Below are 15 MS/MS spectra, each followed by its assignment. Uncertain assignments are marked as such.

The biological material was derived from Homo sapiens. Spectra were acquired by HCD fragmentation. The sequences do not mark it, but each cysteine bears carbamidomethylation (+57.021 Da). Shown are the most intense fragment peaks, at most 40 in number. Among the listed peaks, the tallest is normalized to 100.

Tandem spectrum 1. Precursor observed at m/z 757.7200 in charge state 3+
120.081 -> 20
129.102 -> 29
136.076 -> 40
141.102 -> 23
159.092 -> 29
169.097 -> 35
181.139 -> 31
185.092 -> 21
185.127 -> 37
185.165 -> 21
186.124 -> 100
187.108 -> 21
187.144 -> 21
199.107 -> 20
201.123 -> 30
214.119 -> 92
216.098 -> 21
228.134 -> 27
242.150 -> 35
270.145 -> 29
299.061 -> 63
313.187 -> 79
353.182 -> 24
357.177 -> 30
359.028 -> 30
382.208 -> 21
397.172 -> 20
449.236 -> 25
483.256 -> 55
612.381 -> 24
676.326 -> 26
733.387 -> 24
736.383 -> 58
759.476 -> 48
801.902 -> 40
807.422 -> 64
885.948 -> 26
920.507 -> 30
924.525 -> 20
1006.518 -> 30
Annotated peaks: {"449.236": "y4", "736.383": "y7 +SSL", "807.422": "y8 +A", "920.507": "y9 +L", "801.902": "y16^2", "885.948": "y18^2 +PA", "214.119": "b2 +NV", "313.187": "b3 +V", "129.102": "y1-H2O", "382.208": "b4-H2O", "483.256": "b5-H2O", "186.124": "a2", "141.102": "int(PA-CO)", "169.097": "int(PA)", "185.092": "int(PS)", "185.127": "int(LA)", "187.108": "int(VS)", "199.107": "int(TP)", "201.123": "int(SL)", "216.098": "int(SQ)", "242.150": "int(QL)", "270.145": "int(TPA)", "353.182": "int(PAPS)", "357.177": "int(STPA)", "397.172": "int(PSPD)"}
Possible peptides: {"NVVSTPAPSPDASQLASSLSSQK": "good"}
Protein: LIM domain only protein 7 (LMO7, Q8WWI1); Precursor neutral mass: 2270.138 Da

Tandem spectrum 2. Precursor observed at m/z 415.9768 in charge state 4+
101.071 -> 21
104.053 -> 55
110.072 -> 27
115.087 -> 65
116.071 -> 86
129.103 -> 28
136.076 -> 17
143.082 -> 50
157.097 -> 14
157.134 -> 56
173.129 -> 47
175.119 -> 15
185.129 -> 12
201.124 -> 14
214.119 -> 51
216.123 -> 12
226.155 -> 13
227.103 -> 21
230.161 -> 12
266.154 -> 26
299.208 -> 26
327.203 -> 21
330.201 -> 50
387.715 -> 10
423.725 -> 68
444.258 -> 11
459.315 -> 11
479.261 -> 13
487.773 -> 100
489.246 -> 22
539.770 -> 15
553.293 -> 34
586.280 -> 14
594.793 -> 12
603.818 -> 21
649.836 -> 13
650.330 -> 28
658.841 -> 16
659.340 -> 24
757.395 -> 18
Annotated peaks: {"459.315": "y3 +RRK", "230.161": "y3^2", "330.201": "y5^2 +AE", "387.715": "y6^2 +D", "444.258": "y7^2 +L", "487.773": "y8^2 +S", "553.293": "y9^2 +M", "603.818": "y10^2 +T", "143.082": "b2 +AA", "214.119": "b3 +A", "327.203": "b4 +I", "129.103": "y1-H2O", "757.395": "y6-NH3", "479.261": "y8-NH3^2", "658.841": "y11-H2O^2", "115.087": "a2", "299.208": "a4", "157.134": "int(AI-CO)", "173.129": "int(SL-CO)", "185.129": "int(AI)", "201.124": "int(SL)", "101.071": "immonium Q", "104.053": "immonium M", "659.340": "y11-H2O^2 iso1"}
Possible peptides: {"AAAIQTMSLDAERRK": "firm"}
Protein: Semaphorin-7A (SEMA7A, O75326); Precursor neutral mass: 1659.878 Da

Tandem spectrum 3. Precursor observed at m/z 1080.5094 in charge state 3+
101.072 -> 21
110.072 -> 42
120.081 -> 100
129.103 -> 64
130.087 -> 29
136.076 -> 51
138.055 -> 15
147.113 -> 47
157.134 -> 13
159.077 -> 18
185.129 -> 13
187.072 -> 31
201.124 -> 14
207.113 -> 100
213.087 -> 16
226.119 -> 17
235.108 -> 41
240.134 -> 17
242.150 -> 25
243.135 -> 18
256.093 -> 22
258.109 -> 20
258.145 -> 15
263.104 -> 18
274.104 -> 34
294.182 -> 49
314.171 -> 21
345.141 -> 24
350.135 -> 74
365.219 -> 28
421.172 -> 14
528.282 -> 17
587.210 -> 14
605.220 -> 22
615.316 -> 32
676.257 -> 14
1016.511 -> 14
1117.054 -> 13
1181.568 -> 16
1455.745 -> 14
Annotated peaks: {"147.113": "y1 +K", "294.182": "y2 +F", "365.219": "y3 +A", "528.282": "y4 +Y", "615.316": "y5 +S", "1455.745": "y12", "1117.054": "y19^2", "1181.568": "y20^2 +E", "235.108": "b2 +SF", "350.135": "b3 +D", "421.172": "b4 +A", "129.103": "y1-H2O", "130.087": "y1-NH3", "605.220": "b6-H2O", "676.257": "b7-H2O", "207.113": "a2", "157.134": "int(AI-CO)", "159.077": "int(AS)", "185.129": "int(AI)", "187.072": "int(DA)", "201.124": "int(TV)", "243.135": "int(IE)", "256.093": "int(DAS-H2O)", "258.109": "int(DAA)", "263.104": "int(FD)", "274.104": "int(DAS)", "314.171": "int(AIE)", "345.141": "int(ASDA)", "101.072": "immonium Q", "120.081": "immonium F", "136.076": "immonium Y"}
Possible peptides: {"SFDASDAAIEAMNGQYLCNRPITVSYAFK": "good"}
Protein: Splicing factor 3B subunit 4 (SF3B4, Q15427); Precursor neutral mass: 3238.506 Da

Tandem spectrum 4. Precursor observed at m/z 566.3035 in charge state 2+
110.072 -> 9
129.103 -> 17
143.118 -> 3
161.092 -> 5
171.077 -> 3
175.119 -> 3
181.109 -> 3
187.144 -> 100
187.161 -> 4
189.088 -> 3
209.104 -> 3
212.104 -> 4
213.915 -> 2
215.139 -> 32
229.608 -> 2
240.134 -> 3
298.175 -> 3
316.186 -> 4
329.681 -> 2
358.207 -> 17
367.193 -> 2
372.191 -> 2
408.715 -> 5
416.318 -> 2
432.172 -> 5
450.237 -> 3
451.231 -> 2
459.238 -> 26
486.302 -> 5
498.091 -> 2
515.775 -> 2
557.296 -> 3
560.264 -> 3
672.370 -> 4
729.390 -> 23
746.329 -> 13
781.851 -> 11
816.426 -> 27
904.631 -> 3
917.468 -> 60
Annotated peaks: {"358.207": "y3 +PNK", "486.302": "y4 +K", "672.370": "y6 +GE", "729.390": "y7 +G", "816.426": "y8 +S", "408.715": "y8^2", "917.468": "y9 +T", "459.238": "y9^2", "515.775": "y10^2 +L", "215.139": "b2 +TL", "316.186": "b3 +T", "129.103": "y1-H2O", "450.237": "y9-H2O^2", "298.175": "b3-H2O", "187.144": "a2", "557.296": "precursor-H2O^2", "161.092": "int(TS-CO)", "171.077": "int(TS-H2O)", "189.088": "int(TS)", "212.104": "int(PN)", "372.191": "int(GGEK)"}
Possible peptides: {"TLTSGGEKPNK": "firm"}
Protein: G patch domain-containing protein 4 (GPATCH4, Q5T3I0); Precursor neutral mass: 1130.592 Da

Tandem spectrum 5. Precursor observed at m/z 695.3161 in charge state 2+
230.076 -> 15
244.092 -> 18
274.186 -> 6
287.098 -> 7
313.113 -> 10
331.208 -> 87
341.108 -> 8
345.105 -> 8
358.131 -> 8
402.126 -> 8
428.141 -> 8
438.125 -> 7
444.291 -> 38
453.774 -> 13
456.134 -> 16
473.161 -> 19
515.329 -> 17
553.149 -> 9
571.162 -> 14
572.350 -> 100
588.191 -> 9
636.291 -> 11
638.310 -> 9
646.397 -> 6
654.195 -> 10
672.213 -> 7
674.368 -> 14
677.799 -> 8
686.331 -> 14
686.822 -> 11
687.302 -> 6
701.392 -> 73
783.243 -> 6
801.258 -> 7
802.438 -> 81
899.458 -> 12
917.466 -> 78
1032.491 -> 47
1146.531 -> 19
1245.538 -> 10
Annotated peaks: {"274.186": "y2 +VR", "331.208": "y3 +G", "444.291": "y4 +I", "515.329": "y5 +A", "572.350": "y6 +G", "701.392": "y7 +E", "802.438": "y8 +T", "917.466": "y9 +D", "1032.491": "y10 +D", "1146.531": "y11 +N", "244.092": "b3 +AGD", "358.131": "b4 +N", "473.161": "b5 +D", "588.191": "b6 +D", "899.458": "y9-H2O", "341.108": "b4-NH3", "456.134": "b5-NH3", "571.162": "b6-NH3", "672.213": "b7-NH3", "801.258": "b8-NH3", "230.076": "int(DN)", "287.098": "int(GDN)", "345.105": "int(DND)", "402.126": "int(GDND)"}
Possible peptides: {"AGDNDDTEGAIGVR": "firm"}
Protein: Probable ATP-dependent RNA helicase DDX47 (DDX47, Q9H0S4); Precursor neutral mass: 1388.618 Da

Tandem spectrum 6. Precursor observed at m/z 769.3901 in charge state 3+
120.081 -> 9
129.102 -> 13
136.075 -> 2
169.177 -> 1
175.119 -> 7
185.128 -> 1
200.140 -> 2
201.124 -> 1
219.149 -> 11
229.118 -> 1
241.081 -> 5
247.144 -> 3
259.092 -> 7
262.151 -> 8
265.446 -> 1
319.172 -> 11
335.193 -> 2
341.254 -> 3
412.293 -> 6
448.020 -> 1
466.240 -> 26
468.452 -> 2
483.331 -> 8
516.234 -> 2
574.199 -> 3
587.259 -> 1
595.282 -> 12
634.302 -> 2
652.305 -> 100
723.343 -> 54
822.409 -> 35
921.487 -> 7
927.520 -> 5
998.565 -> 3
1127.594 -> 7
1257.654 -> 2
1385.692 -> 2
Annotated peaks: {"175.119": "y1 +R", "262.151": "y2 +S", "319.172": "y3 +G", "466.240": "y4 +F", "595.282": "y5 +E", "652.305": "y6 +G", "723.343": "y7 +A", "822.409": "y8 +V", "921.487": "y9 +V", "341.254": "b3 +KVL", "412.293": "b4 +A", "483.331": "b5 +A", "927.520": "b9", "1127.594": "b11 +AE", "185.128": "int(LA)", "201.124": "int(DL-CO)", "229.118": "int(DL)", "241.081": "int(EE-H2O)", "259.092": "int(EE)", "120.081": "immonium F"}
Possible peptides: {"KVLAATDLDAEEEVVAGEFGSR": "firm"}
Protein: General transcription and DNA repair factor IIH helicase/translocase subunit XPB (ERCC3, P19447); Precursor neutral mass: 2305.148 Da

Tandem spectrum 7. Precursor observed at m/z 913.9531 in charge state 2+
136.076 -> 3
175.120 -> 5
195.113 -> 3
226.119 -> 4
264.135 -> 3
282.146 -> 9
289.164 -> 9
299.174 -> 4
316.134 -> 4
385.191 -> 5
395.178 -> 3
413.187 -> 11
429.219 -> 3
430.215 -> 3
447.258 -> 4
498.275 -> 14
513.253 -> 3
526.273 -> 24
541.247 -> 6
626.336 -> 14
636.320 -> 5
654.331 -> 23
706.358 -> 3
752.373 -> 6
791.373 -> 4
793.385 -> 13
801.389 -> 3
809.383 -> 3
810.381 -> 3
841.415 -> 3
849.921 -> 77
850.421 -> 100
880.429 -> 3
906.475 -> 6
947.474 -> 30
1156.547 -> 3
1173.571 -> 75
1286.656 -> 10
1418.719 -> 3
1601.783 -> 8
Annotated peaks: {"175.120": "y1 +R", "289.164": "y2 +N", "850.421": "y7", "947.474": "y8 +P", "1173.571": "y10 +PE", "1286.656": "y11 +L", "1601.783": "y14 +PSM", "801.389": "y14^2", "849.921": "y15^2 +P", "226.119": "b3 +GAP", "541.247": "b6 +PSM", "654.331": "b7 +L", "880.429": "b9 +PE", "1156.547": "y10-NH3", "841.415": "y15-NH3^2", "636.320": "b7-H2O", "513.253": "a6", "626.336": "a7", "195.113": "int(PP)", "264.135": "int(PPS-H2O)", "282.146": "int(PPS)", "316.134": "int(PSM)", "413.187": "int(PPSM)", "429.219": "int(PSML)", "526.273": "int(PPSML)", "136.076": "immonium Y"}
Possible peptides: {"GAPPSMLPEPGYNINNR": "firm"}
Protein: N-acetylaspartylglutamate synthase A (RIMKLA, Q8IXN7); Precursor neutral mass: 1825.892 Da

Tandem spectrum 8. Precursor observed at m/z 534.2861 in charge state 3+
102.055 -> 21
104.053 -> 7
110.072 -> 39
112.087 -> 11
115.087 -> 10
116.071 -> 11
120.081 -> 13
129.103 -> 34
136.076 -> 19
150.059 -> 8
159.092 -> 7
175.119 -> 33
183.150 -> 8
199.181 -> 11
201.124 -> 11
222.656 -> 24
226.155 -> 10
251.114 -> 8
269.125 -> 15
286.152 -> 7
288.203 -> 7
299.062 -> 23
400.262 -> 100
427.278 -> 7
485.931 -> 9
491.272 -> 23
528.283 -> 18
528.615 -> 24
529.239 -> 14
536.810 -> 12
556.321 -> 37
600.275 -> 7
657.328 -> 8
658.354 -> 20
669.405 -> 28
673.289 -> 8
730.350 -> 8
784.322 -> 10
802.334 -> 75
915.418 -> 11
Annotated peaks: {"175.119": "y1 +R", "288.203": "y2 +L", "222.656": "y3^2 +R", "400.262": "y6^2 +LLE", "536.810": "y9^2 +ASD", "658.354": "y11^2 +NE", "491.272": "y12^3 +R", "286.152": "b2 +ER", "529.239": "b4 +NE", "600.275": "b5 +A", "802.334": "b7 +SD", "915.418": "b8 +L", "657.328": "b11^2 +LER", "427.278": "y3-NH3", "556.321": "y4-NH3", "669.405": "y5-NH3", "269.125": "b2-NH3", "784.322": "b7-H2O", "102.055": "a1", "528.283": "precursor-H2O^3", "528.615": "precursor-NH3^3", "112.087": "immonium R-NH3"}
Possible peptides: {"ERNEASDLLERLR": "firm"}
Protein: Low affinity immunoglobulin epsilon Fc receptor (FCER2, P06734); Precursor neutral mass: 1599.836 Da

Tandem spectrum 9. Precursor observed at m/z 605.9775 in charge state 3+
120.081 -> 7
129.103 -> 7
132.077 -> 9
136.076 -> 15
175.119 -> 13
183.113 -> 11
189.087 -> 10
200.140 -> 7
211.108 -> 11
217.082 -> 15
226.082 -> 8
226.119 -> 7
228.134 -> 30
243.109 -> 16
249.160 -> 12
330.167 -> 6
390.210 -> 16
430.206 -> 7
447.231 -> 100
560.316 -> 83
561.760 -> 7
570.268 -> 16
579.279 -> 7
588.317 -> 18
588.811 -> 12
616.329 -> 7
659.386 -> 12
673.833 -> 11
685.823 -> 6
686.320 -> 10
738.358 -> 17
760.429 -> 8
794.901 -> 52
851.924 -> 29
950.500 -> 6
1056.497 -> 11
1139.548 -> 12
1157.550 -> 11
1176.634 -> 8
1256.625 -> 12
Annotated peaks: {"175.119": "y1 +R", "390.210": "y4 +GGT", "447.231": "y5 +G", "560.316": "y6 +L", "659.386": "y7 +V", "760.429": "y8 +T", "616.329": "y12^2", "673.833": "y13^2 +D", "738.358": "y14^2 +E", "794.901": "y15^2 +L", "851.924": "y16^2 +N", "228.134": "b2 +LN", "1056.497": "b9", "1157.550": "b10 +T", "579.279": "b10^2", "430.206": "y5-NH3", "211.108": "b2-NH3", "570.268": "b10-H2O^2", "200.140": "a2", "330.167": "int(ETV)"}
Possible peptides: {"LNLEDRGEETVLGGGTR": "firm"}
Protein: G patch domain-containing protein 4 (GPATCH4, Q5T3I0); Precursor neutral mass: 1814.911 Da

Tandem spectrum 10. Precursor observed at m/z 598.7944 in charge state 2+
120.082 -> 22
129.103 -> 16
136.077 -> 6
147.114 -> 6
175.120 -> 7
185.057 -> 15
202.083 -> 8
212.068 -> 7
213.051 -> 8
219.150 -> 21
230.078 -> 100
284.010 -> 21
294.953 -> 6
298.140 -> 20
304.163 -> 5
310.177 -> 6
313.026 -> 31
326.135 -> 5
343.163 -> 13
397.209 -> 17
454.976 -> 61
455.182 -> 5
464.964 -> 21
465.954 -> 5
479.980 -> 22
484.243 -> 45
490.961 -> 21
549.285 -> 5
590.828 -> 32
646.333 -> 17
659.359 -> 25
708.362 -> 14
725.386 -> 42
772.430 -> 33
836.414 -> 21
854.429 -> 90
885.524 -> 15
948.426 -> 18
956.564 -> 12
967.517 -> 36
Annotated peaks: {"147.114": "y1 +K", "310.177": "y2 +Y", "397.209": "y3 +S", "484.243": "y4 +S", "725.386": "y6 +QI", "854.429": "y7 +E", "967.517": "y8 +I", "230.078": "b2 +NN(+0.98)", "343.163": "b3 +I", "129.103": "y1-H2O", "708.362": "y6-NH3", "836.414": "y7-H2O", "212.068": "b2-H2O", "213.051": "b2-NH3", "326.135": "b3-NH3", "455.182": "b4-NH3", "202.083": "a2", "136.077": "immonium Y"}
Possible peptides: {"NN(+0.98)IEQISSYK": "tentative", "N(+0.98)NIEQISSYK": "tentative"}
These differ only in where the modification sits.
Protein: Keratin, type I cytoskeletal 10 (KRT10, P13645); Precursor neutral mass: 1195.574 Da

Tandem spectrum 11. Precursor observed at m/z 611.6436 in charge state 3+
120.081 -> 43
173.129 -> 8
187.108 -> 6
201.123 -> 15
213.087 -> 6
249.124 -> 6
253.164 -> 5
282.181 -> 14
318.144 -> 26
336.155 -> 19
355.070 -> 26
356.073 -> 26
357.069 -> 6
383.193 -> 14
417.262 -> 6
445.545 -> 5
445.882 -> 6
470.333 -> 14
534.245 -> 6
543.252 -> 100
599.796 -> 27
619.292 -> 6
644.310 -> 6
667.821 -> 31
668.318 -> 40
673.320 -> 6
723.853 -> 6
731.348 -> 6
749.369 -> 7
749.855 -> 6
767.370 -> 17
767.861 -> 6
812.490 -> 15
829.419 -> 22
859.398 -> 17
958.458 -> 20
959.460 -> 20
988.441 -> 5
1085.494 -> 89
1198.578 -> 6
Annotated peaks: {"644.310": "y6", "731.348": "y7 +S", "859.398": "y8 +Q", "988.441": "y9 +E", "1085.494": "y10 +P", "543.252": "y10^2", "1198.578": "y11 +L", "599.796": "y11^2", "673.320": "y12^2 +F", "723.853": "y13^2 +T", "767.370": "y14^2 +S", "201.123": "b2 +LS", "534.245": "y10-H2O^2", "282.181": "b3-H2O", "173.129": "a2", "187.108": "int(SV)", "249.124": "int(TF)", "318.144": "int(STF-H2O)", "336.155": "int(STF)", "120.081": "immonium F"}
Possible peptides: {"LSVSTFLPEQSSHGTSR": "firm"}
Protein: Glutamate receptor ionotropic, delta-1 (GRID1, Q9ULK0); Precursor neutral mass: 1831.909 Da

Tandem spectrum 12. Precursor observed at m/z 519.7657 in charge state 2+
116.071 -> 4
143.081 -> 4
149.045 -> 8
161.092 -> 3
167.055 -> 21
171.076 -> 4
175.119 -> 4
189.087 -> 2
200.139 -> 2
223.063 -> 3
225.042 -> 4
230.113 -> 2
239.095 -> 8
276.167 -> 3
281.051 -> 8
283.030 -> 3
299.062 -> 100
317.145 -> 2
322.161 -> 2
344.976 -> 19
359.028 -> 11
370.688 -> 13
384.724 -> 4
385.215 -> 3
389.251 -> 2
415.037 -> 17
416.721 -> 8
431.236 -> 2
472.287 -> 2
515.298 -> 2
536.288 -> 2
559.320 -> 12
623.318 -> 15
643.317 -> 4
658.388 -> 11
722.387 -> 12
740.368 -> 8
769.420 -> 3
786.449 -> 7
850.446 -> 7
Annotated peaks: {"175.119": "y1 +R", "276.167": "y2 +T", "389.251": "y3 +L", "536.288": "y4 +M(+15.99)", "623.318": "y5 +S", "722.387": "y6 +V", "850.446": "y7 +Q", "189.087": "b2 +ST", "317.145": "b3 +Q", "472.287": "y4-CH4SO", "559.320": "y5-CH4SO", "658.388": "y6-CH4SO", "786.449": "y7-CH4SO", "416.721": "y7-H2O^2", "171.076": "b2-H2O", "161.092": "a2"}
Possible peptides: {"STQVSM(+15.99)LTR": "firm"}
Protein: Vasoactive intestinal polypeptide receptor 1 (VIPR1, P32241); Precursor neutral mass: 1037.517 Da

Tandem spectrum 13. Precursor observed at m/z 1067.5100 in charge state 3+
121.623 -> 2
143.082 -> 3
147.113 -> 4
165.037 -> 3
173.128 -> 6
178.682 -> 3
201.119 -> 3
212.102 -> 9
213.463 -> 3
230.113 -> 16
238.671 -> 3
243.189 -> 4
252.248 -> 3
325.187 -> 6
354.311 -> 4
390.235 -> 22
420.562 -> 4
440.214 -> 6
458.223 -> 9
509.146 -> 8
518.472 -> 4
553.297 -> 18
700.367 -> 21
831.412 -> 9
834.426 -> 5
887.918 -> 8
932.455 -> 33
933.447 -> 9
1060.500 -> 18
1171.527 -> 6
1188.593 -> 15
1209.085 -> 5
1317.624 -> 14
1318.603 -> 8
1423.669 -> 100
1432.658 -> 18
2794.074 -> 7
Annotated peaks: {"147.113": "y1 +K", "390.235": "y4 +GSV", "553.297": "y5 +Y", "700.367": "y6 +F", "831.412": "y7 +M", "932.455": "y8 +T", "1060.500": "y9 +Q", "1317.624": "y11 +EQ", "1432.658": "y12 +D", "887.918": "y16^2", "458.223": "y8-NH3^2", "1171.527": "y10-NH3", "933.447": "b18-H2O^2", "143.082": "int(AA)", "212.102": "int(QT-H2O)", "230.113": "int(QT)"}
Possible peptides: {"(+42.01)-PGPYPIACGLDDKAASLDEQQTMFYGSVK": "fair", "PGPYPIACGLDDK(+42.01)AASLDEQQTMFYGSVK": "speculative"}
These differ only in where the modification sits.
Protein: Vasoactive intestinal polypeptide receptor 1 (VIPR1, P32241); Precursor neutral mass: 3199.508 Da

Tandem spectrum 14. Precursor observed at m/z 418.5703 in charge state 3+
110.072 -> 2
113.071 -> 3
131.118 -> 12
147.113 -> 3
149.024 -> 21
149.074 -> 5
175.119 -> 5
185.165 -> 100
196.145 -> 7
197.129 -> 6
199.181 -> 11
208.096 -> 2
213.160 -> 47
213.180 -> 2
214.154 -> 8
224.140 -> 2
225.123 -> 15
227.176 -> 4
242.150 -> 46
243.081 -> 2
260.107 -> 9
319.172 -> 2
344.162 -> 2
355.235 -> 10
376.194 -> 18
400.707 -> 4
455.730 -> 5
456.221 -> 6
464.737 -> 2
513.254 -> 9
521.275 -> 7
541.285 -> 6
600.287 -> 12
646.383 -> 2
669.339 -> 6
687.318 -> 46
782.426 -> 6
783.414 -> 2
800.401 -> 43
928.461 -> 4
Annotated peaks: {"175.119": "y1 +R", "319.172": "y3 +GS", "376.194": "y4 +G", "513.254": "y5 +H", "600.287": "y6 +S", "687.318": "y7 +S", "344.162": "y7^2", "800.401": "y8 +I", "400.707": "y8^2", "928.461": "y9 +Q", "464.737": "y9^2", "521.275": "y10^2 +I", "213.160": "b2 +VL", "455.730": "y9-H2O^2", "456.221": "y9-NH3^2", "185.165": "a2", "199.181": "int(LI-CO)", "214.154": "int(IQ-CO)", "227.176": "int(LI)", "242.150": "int(IQ)", "355.235": "int(LIQ)", "110.072": "immonium H"}
Possible peptides: {"VLIQISSHGGSR": "firm"}
Protein: General transcription and DNA repair factor IIH helicase/translocase subunit XPB (ERCC3, P19447); Precursor neutral mass: 1252.689 Da

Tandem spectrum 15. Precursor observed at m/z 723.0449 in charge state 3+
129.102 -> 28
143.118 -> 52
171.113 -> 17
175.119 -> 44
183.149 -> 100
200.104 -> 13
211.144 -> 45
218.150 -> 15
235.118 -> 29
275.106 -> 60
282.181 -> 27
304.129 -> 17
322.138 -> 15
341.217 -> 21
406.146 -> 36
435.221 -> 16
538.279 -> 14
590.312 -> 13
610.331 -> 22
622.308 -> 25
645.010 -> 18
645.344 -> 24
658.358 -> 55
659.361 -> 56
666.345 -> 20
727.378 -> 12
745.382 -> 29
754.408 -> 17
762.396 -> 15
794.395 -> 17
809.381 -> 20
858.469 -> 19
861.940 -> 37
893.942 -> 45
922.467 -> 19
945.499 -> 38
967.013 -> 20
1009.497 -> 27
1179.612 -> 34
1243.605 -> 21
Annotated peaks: {"175.119": "y1 +R", "809.381": "y7", "922.467": "y8 +L", "1009.497": "y9 +S", "1243.605": "y11 +PH", "622.308": "y11^2", "794.395": "y14^2 +KSE", "893.942": "y16^2 +AQ", "666.345": "y18^3 +PI", "171.113": "b2 +AV", "745.382": "y7-CH4SO", "858.469": "y8-CH4SO", "945.499": "y9-CH4SO", "1179.612": "y11-CH4SO", "590.312": "y11-CH4SO^2", "762.396": "y14-CH4SO^2", "861.940": "y16-CH4SO^2", "143.118": "a2", "282.181": "int(PIA)"}
Possible peptides: {"AVPIAQKSEPHSLSSEALM(+15.99)R": "good"}
Protein: Diablo IAP-binding mitochondrial protein (DIABLO, Q9NR28); Precursor neutral mass: 2166.113 Da